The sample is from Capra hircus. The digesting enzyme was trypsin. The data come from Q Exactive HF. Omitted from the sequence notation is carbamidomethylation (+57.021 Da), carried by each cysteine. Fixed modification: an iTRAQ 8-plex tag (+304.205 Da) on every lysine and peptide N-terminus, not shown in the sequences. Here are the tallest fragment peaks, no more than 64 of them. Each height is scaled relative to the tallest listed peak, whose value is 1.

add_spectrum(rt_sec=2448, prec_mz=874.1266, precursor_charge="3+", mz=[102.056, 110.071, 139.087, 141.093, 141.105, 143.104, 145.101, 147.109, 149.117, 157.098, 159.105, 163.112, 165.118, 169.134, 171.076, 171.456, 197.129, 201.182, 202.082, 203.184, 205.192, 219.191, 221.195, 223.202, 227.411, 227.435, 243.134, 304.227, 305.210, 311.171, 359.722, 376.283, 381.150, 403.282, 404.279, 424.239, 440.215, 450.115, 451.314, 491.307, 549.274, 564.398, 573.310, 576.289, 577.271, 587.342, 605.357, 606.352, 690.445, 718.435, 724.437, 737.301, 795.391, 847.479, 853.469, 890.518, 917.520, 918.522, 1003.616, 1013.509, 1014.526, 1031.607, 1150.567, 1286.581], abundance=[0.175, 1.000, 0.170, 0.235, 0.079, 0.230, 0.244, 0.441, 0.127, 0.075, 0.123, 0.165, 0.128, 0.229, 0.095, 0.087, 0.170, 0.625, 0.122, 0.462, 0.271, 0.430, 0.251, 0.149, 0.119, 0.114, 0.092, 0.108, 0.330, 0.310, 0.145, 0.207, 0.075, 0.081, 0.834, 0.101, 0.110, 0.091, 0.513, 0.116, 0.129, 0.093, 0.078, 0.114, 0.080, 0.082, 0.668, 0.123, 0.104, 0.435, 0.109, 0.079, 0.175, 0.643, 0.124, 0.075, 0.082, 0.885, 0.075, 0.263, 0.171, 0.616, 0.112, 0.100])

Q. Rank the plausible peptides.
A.
- VSNLEALPVNEHCECIK - secure

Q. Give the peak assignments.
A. 102.06 imm. E, 110.07 imm. H, 169.13 internal PV-CO, 197.13 internal PV, 202.08 internal SN, 243.13 internal LE, 305.21 intact tag, 311.17 internal PVN, 376.28 a1, 381.15 internal NEH, 404.28 b1, 440.22 internal PVNE, 451.31 y1, 491.31 b2, 564.40 y2, 577.27 internal PVNEH, 587.34 b3-H2O, 605.36 b3, 690.45 a4, 718.44 b4, 724.44 y3, 737.30 internal PVNEHC, 795.39 y10++, 847.48 b5, 853.47 y4, 890.52 a6, 918.52 b6, 1013.51 y5, 1031.61 b7, 1150.57 y6

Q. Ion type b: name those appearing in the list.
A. b1, b2, b3, b4, b5, b6 and b7.

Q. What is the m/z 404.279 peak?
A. m/z 404.279, ion b1, the first residue (V), charge 1+.

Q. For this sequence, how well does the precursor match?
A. With a calculated m/z of 874.1276, the error comes to -1.2 ppm.

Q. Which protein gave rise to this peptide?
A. Ferroptosis suppressor protein 1 (A0A8C2XX79), residues 209 to 225 (other genes whose proteins hold it: 2).